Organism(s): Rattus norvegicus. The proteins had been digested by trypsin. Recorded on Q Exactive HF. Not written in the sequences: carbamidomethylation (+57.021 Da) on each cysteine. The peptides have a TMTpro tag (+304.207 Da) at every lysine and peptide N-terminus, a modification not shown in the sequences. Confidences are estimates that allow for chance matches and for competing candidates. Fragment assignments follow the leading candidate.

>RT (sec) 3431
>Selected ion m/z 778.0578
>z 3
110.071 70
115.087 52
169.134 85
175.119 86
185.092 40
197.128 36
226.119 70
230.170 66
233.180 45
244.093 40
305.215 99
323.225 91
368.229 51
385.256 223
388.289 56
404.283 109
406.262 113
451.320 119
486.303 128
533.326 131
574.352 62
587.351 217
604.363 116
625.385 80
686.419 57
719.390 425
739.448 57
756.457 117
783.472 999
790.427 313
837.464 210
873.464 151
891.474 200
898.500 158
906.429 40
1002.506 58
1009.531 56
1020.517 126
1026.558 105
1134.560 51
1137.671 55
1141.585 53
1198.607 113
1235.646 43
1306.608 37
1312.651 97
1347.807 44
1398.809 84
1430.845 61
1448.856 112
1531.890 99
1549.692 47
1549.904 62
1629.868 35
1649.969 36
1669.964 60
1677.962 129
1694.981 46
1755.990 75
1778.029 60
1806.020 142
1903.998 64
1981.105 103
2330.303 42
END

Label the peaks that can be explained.
175.12: y1 +R, 385.26: y3 +PL, 486.30: y4 +T, 587.35: y5 +T, 686.42: y6 +V, 783.47: y7 +P, 898.50: y8 +D, 1026.56: y9 +Q, 1141.59: y10 +D, 1198.61: y11 +G, 1312.65: y12 +N, 404.28: b1 +V, 533.33: b2 +E, 604.36: b3 +A, 719.39: b4 +D, 790.43: b5 +A, 891.47: b6 +T, 1020.52: b7 +E, 1134.56: b8 +N, 1306.61: b10 +GD, 1549.69: b12 +QD, 368.23: y3-NH3, 1009.53: y9-NH3, 873.46: b6-H2O, 1002.51: b7-H2O, 169.13: internal-PV-CO, 197.13: internal-PV, 244.09: internal-EN, 305.22: intact tag

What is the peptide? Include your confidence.
  VEADATENGDQDPVTTPLR (near certain, 99%)